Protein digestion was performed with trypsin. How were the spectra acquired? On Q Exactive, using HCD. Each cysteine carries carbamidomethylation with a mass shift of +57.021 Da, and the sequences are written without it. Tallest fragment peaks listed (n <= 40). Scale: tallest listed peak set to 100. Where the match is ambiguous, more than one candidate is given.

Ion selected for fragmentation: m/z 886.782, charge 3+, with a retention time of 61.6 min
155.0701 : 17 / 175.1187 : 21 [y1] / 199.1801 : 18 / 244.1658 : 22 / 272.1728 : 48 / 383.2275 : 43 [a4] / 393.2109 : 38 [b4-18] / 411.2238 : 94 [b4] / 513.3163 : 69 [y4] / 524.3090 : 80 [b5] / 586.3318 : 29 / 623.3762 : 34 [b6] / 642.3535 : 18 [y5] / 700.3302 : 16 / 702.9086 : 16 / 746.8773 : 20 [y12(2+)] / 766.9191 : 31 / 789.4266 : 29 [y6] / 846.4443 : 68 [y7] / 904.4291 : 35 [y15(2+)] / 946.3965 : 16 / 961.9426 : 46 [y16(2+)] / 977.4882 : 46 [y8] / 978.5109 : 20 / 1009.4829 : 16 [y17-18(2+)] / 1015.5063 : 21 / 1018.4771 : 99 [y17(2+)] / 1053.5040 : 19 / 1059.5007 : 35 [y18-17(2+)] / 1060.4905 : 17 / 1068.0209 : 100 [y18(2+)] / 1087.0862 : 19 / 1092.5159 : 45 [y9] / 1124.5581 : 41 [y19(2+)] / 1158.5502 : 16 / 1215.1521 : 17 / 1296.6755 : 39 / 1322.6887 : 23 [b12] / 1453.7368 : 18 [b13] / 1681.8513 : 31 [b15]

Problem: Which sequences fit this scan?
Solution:
1. [-17.0265]-QVSLLVLDEADRMLDMGFEPQIR: 99%